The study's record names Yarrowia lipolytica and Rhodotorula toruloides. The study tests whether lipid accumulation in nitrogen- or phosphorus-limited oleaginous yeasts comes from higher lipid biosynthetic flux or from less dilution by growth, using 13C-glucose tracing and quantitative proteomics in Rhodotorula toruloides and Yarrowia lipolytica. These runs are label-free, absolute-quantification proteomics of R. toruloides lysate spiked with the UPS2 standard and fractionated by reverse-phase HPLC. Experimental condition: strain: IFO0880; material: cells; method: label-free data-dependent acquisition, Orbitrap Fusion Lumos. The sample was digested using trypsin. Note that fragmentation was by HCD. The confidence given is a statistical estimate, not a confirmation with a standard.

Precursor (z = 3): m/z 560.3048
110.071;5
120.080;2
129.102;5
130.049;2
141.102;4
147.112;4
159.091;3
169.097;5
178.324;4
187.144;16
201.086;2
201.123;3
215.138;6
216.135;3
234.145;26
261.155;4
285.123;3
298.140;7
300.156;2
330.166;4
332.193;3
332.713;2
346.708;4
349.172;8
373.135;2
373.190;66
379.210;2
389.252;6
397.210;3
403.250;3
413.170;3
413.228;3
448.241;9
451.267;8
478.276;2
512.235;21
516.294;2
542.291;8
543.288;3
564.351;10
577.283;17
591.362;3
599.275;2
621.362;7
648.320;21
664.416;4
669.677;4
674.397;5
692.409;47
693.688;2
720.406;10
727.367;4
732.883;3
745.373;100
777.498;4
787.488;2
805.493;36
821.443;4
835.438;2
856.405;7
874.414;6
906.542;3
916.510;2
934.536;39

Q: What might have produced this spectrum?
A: TLVHLGALEPAEVDSK (confident)

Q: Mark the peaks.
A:
110.071 Imm-H
129.102 y1-H2O
141.102 PA-CO internal
147.112 y1
169.097 PA internal
187.144 a2
201.086 AE internal
215.138 b2
216.135 y2-H2O
234.145 y2
298.140 EPA internal
300.156 AEV internal
346.708 b7²⁺
349.172 y3
373.190 y7²⁺
379.210 HLGA internal
397.210 PAEV internal
403.250 b8²⁺
448.241 y4
451.267 b4
512.235 PAEVD internal
516.294 b10²⁺
564.351 b5
577.283 y5
648.320 y6
664.416 a7
674.397 b7-H2O
692.409 b7
727.367 y7-H2O
732.883 y14²⁺
745.373 y7
777.498 a8
787.488 b8-H2O
805.493 b8
856.405 y8-H2O
874.414 y8
906.542 a9
934.536 b9

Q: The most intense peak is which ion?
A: m/z 745.373 is assigned as y7, that is, the last 7 residues (PAEVDSK), charge 1+.